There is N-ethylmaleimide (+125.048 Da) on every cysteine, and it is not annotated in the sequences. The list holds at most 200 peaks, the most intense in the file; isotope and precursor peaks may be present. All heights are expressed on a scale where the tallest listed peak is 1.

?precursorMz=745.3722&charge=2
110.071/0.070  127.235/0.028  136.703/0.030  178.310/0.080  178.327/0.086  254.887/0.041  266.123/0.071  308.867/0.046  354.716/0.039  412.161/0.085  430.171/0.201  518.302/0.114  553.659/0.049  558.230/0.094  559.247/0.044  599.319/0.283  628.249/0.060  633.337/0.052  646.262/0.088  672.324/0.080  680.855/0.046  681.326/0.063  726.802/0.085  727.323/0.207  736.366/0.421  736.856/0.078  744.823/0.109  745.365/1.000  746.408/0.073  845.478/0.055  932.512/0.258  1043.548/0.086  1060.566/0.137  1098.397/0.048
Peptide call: EYHQSVIDNTRK 0.99
Elemental formula: C63H100N20O22
Mass error: -1.5 ppm
Cleavages seen: 8 of 11
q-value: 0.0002
Observed mass: 1488.730 Da
Matched peaks: 110.07 (imm H), 266.12 (int. HQ), 412.16 (b3-H2O), 430.17 (b3), 518.30 (y4), 558.23 (b4), 599.32 (y10++), 633.34 (y5), 672.32 (b11++), 680.86 (y11++), 736.37 (parent-H2O++), 736.86 (parent-NH3++), 845.48 (y7), 932.51 (y8), 1043.55 (y9-NH3), 1060.57 (y9)

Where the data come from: Organisms in this study: Yarrowia lipolytica and Rhodotorula toruloides. Conditions of this sample: strain: IFO0880; material: cells; method: label-free data-dependent acquisition, Orbitrap Fusion Lumos. For digestion, trypsin was used. Method used for fragmentation: HCD.